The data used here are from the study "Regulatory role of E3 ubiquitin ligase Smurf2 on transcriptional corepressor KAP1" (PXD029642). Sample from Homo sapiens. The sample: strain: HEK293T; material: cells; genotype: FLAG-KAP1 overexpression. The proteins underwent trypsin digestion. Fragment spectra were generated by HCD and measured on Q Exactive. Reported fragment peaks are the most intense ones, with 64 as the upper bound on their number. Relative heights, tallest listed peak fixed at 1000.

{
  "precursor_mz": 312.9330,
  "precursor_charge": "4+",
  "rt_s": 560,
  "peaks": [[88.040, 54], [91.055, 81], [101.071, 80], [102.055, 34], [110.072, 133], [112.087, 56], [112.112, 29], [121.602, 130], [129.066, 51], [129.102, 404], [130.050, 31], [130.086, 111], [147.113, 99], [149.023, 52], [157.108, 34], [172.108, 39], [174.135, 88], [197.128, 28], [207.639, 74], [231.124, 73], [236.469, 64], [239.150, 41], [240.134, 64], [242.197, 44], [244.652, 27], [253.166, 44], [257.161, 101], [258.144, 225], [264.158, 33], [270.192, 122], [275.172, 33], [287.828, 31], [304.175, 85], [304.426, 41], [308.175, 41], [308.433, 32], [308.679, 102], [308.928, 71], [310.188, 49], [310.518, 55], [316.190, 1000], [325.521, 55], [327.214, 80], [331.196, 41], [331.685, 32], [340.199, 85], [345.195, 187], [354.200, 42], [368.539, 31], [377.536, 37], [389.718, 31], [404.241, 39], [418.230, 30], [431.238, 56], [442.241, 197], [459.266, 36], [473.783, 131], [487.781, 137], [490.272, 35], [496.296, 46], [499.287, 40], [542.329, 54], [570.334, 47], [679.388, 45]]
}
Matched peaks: y1 +K (147.113); y2 +Q (275.172); y5 +AT[Dehydrated]L (542.329); y6 +H (679.388); y6(2+) (340.199); y7(2+) +K (404.241); y8(3+) +D (308.175); y9(2+) +G (490.272); b2 +RL (270.192); b3 +G (327.214); b4 +D (442.241); b5 +K (570.334); b6(2+) +H (354.200); b6(3+) (236.469); b7(2+) +A (389.718); b8(2+) +T[Dehydrated] (431.238); b8(3+) (287.828); b9(2+) +L (487.781); b9(3+) (325.521); y1-H2O (129.102); y1-NH3 (130.086); y2-H2O (257.161); y2-NH3 (258.144); y6-H2O(2+) (331.196); y6-NH3(2+) (331.685); b2-NH3 (253.166); b3-NH3 (310.188); b6-H2O(2+) (345.195); a2 (242.197); prec-H2O(4+) (308.433); prec-NH3(4+) (308.679); internal-T[Dehydrated]L (197.128); D immonium (88.040); Q immonium (101.071); H immonium (110.072); R-NH3 immonium (112.087); prec-NH3(4+) 13C (308.928)
First choice: RLGDKHAT[Dehydrated]LQK
Confidence: probable
Lower-ranked matches: none found
Modifications: dehydration on T8 | Chemical formula: C54H93N19O15 | Precursor error: -5.6 ppm | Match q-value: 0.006 | Protein match: Transcription intermediary factor 1-beta (TRIM28, Q13263) | Location: 262-272